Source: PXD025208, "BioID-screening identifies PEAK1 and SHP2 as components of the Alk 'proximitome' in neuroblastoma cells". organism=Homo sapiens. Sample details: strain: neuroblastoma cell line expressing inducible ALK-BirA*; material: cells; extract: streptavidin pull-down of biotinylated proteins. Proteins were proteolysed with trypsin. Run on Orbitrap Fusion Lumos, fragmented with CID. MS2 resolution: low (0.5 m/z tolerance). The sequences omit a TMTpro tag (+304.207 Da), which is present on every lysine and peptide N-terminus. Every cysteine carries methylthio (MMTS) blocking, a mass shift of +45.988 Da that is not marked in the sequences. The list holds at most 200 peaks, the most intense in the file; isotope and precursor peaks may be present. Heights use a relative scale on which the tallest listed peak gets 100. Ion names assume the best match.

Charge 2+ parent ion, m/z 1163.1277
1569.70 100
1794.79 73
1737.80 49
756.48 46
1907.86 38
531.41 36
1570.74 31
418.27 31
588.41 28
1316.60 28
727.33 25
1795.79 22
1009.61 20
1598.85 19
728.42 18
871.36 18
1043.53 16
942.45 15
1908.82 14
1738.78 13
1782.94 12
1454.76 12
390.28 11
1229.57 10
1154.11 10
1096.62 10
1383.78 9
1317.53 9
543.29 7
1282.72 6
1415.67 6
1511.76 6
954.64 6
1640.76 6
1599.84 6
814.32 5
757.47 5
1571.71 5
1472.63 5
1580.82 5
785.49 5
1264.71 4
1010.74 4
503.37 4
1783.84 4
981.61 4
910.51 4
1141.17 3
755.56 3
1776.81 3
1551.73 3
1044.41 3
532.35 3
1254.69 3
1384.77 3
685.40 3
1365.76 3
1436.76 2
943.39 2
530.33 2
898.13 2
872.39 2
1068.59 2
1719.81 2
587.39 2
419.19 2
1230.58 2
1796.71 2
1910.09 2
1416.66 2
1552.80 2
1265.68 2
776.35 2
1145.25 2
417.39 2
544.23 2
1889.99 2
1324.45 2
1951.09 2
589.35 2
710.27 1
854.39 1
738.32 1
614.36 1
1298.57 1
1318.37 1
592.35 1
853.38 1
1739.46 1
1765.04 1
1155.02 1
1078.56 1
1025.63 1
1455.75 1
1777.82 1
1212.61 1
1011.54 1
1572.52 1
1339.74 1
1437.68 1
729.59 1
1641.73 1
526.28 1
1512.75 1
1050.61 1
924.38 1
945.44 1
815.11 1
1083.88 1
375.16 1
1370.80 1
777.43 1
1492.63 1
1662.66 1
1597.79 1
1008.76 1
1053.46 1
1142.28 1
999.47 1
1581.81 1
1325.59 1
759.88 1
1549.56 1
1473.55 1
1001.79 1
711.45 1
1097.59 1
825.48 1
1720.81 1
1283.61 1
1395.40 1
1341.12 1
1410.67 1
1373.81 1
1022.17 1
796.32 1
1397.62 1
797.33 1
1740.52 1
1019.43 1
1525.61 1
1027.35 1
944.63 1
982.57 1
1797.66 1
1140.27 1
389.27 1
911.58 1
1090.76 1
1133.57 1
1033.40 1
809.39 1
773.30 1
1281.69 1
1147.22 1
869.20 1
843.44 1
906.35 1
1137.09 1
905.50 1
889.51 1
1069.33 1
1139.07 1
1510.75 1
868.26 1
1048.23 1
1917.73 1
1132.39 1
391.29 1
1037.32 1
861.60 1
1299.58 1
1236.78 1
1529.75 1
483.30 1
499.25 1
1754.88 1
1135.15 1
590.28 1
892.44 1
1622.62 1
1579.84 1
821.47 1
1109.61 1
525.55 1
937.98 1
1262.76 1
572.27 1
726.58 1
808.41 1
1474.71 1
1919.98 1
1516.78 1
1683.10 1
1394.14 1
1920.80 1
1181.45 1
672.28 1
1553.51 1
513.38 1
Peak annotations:
543.29 y5
727.33 y7 +P(ox)A
814.32 y8 +S
871.36 y9 +G
942.45 y10 +A
1043.53 y11 +T
1229.57 y12 +W
1316.60 y13 +S
1415.67 y14 +V
1472.63 y15 +G
1569.70 y16 +P
785.49 y16++
1640.76 y17 +A
1737.80 y18 +P
1794.79 y19 +G
898.13 y19++
1907.86 y20 +L
954.64 y20++
418.27 b1 +L
531.41 b2 +L
588.41 b3 +G
685.40 b4 +P
756.48 b5 +A
910.51 b7 +PG
1009.61 b8 +V
1096.62 b9 +S
1282.72 b10 +W
1383.78 b11 +T
1454.76 b12 +A
1511.76 b13 +G
1598.85 b14 +S
1782.94 b16 +P(ox)A
1551.73 y16-H2O
1719.81 y18-H2O
1776.81 y19-H2O
1264.71 b10-H2O
1365.76 b11-H2O
1436.76 b12-H2O
1580.82 b14-H2O
390.28 a1
503.37 a2
981.61 a8
1068.59 a9
1254.69 a10
1154.11 prec-H2O++
419.19 b1 isotope
532.35 b2 isotope
544.23 y5 isotope
589.35 b3 isotope
757.47 b5 isotope
872.39 y9 isotope
911.58 b7 isotope
943.39 y10 isotope
1010.74 b8 isotope
1044.41 y11 isotope
1097.59 b9 isotope
1230.58 y12 isotope
1265.68 b10-H2O isotope
1283.61 b10 isotope
1317.53 y13 isotope
1384.77 b11 isotope
1416.66 y14 isotope
1437.68 b12-H2O isotope
1455.75 b12 isotope
1473.55 y15 isotope
1512.75 b13 isotope
1552.80 y16-H2O isotope
1570.74 y16 isotope
1581.81 b14-H2O isotope
1599.84 b14 isotope
1641.73 y17 isotope
1738.78 y18 isotope
1783.84 b16 isotope
1795.79 y19 isotope
1908.82 y20 isotope
Candidates, best first:
* LLGPAPGVSWTAGSP(ox)APAEAR [90%]
Modified residues: oxidation on P15 | Precursor mass error: -1.8 ppm | From protein: ALK tyrosine kinase receptor (ALK, Q9UM73) | Position in protein: 101-121 | Order taken from the database: P15-A16, P17-R21